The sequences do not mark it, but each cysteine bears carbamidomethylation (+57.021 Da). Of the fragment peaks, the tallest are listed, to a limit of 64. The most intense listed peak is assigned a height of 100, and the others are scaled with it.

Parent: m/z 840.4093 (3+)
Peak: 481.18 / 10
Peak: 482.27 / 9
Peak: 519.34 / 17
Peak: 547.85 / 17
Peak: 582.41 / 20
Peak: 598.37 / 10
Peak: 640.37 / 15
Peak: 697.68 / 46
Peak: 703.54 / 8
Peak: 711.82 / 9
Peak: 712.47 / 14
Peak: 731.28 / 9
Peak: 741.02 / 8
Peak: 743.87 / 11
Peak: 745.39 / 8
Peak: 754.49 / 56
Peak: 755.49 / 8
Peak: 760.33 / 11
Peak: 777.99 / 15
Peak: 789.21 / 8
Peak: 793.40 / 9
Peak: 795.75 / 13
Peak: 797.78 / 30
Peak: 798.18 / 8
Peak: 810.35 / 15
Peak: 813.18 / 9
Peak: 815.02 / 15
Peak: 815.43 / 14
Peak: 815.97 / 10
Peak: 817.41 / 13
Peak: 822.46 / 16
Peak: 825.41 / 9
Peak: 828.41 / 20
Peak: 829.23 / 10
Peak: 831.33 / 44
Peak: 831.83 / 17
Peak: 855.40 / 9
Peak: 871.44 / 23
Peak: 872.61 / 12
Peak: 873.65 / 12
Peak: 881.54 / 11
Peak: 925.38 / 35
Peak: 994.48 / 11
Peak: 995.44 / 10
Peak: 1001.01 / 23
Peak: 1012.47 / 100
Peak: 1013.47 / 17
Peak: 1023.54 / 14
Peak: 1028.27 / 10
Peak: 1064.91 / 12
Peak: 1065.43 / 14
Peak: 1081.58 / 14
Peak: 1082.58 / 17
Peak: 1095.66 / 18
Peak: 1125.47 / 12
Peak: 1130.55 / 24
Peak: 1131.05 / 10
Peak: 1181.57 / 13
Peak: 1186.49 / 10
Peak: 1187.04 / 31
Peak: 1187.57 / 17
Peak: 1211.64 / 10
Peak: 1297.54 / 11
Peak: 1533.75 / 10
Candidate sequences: {"AVGM[Oxidation]AHDVLLAAGGDISDYQQMLK": 0.99}
Modifications: oxidation on M4
Formula: C108H175N29O36S2
Calculated monoisotopic mass: 2518.2196 Da
Precursor mass error: -5.4 ppm
Cleavages seen: 12 of 23
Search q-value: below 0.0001
Residues whose order the peaks leave open: A1-L10, A12-G13, Y19-Q20
Explained peaks: 519.34: y4 | 547.85: b11++ | 640.37: b14++ | 697.68: b15++ | 745.39: b16-H2O++ | 754.49: b16++ | 793.40: y6-NH3 | 797.78: b17++ | 810.35: y6 | 855.40: b18++ | 925.38: y7 | 994.48: y8-H2O | 1001.01: b20++ | 1012.47: y8 | 1013.47: y8 isotope | 1023.54: b10 | 1065.43: b21++ | 1125.47: y9 | 1130.55: b22++ | 1187.04: b23++ | 1297.54: y11

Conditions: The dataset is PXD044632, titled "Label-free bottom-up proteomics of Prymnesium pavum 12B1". Sampled organism(s): Prymnesium parvum. The sample: strain: 12B1; material: lyophilized cell pellet; extract: tryptic peptides (urea/SDS lysate). The enzyme used for digestion was trypsin. MS/MS on Orbitrap Fusion, fragmentation by CID. The fragment scans are low resolution (about ±0.5 m/z).